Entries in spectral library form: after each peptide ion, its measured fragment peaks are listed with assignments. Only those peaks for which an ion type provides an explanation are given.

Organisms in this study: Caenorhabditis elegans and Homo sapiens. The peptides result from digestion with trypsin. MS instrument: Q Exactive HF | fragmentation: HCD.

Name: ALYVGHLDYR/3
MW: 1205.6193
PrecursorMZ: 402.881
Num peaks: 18
86.10 100 imm L/I
88.04 3 imm D
110.07 21 imm H
112.09 4 imm R-NH3
136.08 54 imm Y
157.13 35 a2
158.09 4 y1-NH3
175.12 22 y1
185.13 6 b2
321.15 2 y2-NH3
338.18 39 y2
352.18 9 y5++
380.69 9 y6++
430.22 3 y7++
453.21 3 y3
566.30 7 y4
760.37 14 y6
859.43 2 y7
Est. probability: 0.99

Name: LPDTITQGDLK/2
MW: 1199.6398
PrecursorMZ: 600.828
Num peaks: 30
84.05 26 imm Q-NH3
84.08 20 imm K-NH3
86.10 100 imm L/I
88.04 33 imm D
101.07 13 imm Q
129.10 31 y1-H2O
130.09 17 y1-NH3
147.11 44 y1
183.15 32 a2
211.14 14 b2
260.20 73 y2
296.12 16 internal PDT-H2O
301.12 16 internal QGD
314.13 42 internal PDT
326.17 10 b3
375.22 8 y3
402.16 13 internal TQGD
409.21 13 b4-H2O
427.22 23 b4
432.25 23 y4
535.28 28 y10-H2O++
542.29 8 y5-H2O
544.29 64 y10++
560.31 18 y5
643.34 8 y6-H2O
661.35 71 y6
774.44 24 y7
875.49 54 y8
990.52 71 y9
1087.56 19 y10
Est. probability: 0.99

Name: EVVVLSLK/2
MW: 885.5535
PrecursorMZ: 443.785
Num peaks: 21
72.08 100 imm V
84.04 8 imm E-H2O
84.08 17 imm K-NH3
86.10 94 imm L/I
101.11 3 imm K
102.06 11 a1
129.10 22 y1-H2O
130.09 15 y1-NH3
147.11 32 y1
201.12 54 a2
211.11 7 b2-H2O
229.12 9 b2
242.19 2 y2-H2O
260.20 16 y2
300.19 6 a3
310.18 9 b3-H2O
312.23 2 internal VVL
347.23 25 y3
399.26 2 internal VVLS
460.31 24 y4
559.38 21 y5
Est. probability: 0.99

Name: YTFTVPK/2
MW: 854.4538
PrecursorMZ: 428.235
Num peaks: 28
70.07 17 imm P
72.08 11 imm V
74.06 3 imm T
84.08 8 imm K-NH3
101.11 3 imm K
120.08 21 imm F
129.10 13 y1-H2O
130.09 6 y1-NH3
136.08 100 imm Y
147.11 14 y1
173.13 2 internal TV-CO
183.11 2 internal TV-H2O
197.13 1 internal VP
201.12 3 internal TV
221.13 5 internal TF-CO
226.16 12 y2-H2O
231.11 6 internal TF-H2O
237.12 23 a2
244.17 72 y2
247.11 3 b2-H2O
249.12 6 internal TF
265.12 6 b2
332.16 9 internal TFT-H2O
343.23 6 y3
350.17 5 internal TFT
444.28 4 y4
591.35 6 y5
692.40 6 y6
Est. probability: 0.99

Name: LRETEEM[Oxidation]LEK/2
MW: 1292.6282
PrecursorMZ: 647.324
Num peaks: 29
101.11 3 imm K
102.06 15 imm E
129.10 41 y1-H2O
130.09 25 y1-NH3
147.11 43 y1
253.17 7 b2-NH3
258.14 23 y2-H2O
270.19 3 b2
276.16 15 y2
379.69 4 b6++
382.21 3 b3-NH3
389.24 6 y3
444.20 5 b7-H2O++
453.20 7 b7++
472.28 4 y4-CH4SO
601.33 4 a5
615.32 100 p-CH4SO++
629.32 11 b5
638.32 6 p-H2O++
730.37 5 a6
758.37 20 b6
841.41 13 b7-CH4SO
905.40 14 b7
954.49 12 b8-CH4SO
990.49 6 a8
1018.49 7 b8
1083.53 14 b9-CH4SO
1119.54 3 a9
1147.53 8 b9
Est. probability: 0.99